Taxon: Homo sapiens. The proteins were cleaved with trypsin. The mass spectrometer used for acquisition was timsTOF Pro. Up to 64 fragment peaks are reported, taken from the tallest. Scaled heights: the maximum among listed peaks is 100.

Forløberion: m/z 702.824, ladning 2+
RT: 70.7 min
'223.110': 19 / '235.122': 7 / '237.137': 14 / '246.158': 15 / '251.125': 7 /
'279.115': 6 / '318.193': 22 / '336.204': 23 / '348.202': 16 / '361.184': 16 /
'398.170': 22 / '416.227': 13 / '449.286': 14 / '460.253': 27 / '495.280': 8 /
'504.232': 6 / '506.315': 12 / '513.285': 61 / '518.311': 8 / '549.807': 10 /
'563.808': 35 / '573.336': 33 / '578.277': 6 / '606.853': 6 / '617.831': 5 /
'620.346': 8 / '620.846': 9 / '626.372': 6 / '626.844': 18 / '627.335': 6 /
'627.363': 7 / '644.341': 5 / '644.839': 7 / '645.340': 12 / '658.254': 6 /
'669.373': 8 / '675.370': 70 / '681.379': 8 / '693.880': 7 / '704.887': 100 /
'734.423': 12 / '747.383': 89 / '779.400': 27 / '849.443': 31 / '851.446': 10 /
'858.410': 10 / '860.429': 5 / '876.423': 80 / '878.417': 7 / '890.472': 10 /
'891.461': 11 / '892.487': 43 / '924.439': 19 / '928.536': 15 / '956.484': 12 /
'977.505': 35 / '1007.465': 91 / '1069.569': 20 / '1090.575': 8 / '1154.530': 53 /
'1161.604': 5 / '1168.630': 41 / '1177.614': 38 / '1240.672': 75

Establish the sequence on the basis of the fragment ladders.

A neutral mass of 1403.633 Da follows from the precursor at m/z 702.824 with charge 2+.

y ions read from the C-terminal end; the starting point is water plus a proton (19.018):
y2 246.158: +227.140 = possibly A + R, or L/I + N, or Q + V
y3 361.184: +115.026 = D
y4 460.253: +99.069 = V
y5 573.336: +113.083 = L/I
y6 747.383: +174.047 = C(+71.04)
y7 876.423: +129.040 = E
y8 1007.465: +131.042 = M
y9 1154.530: +147.065 = F
From the final y ion to the full peptide (MH+): 250.11 = possibly S + Y

The b ladder begins at 1.007 (a proton) and is read from the N-terminus:
b? 398.170: +397.163 = an open gap
b? 658.254: +260.084 = possibly E + M

These steps get as far as <250.11>FMEC[+71.0371]LVD<227.140>, leaving the gaps open. L is written for L/I.

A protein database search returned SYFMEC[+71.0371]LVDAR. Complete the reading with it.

250.11: SY, 250.095 by calculation
227.140: AR, 227.138 by calculation
The peptide's calculated mass is 1403.621 Da.

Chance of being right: 99%
Labelled peaks:
1007.465  y8
747.383  y6
876.423  y7
1154.530  y9
573.336  y5
460.253  y4
398.170  b3
223.110  a2
361.184  y3
246.158  y2
858.410  y7-H2O
504.232  y8++
658.254  b5
Looks chimeric with: VQSLQDEVAFLR (2+, m/z 702.88): y6 734.423, y7 849.443, y8 977.505, y10 1177.614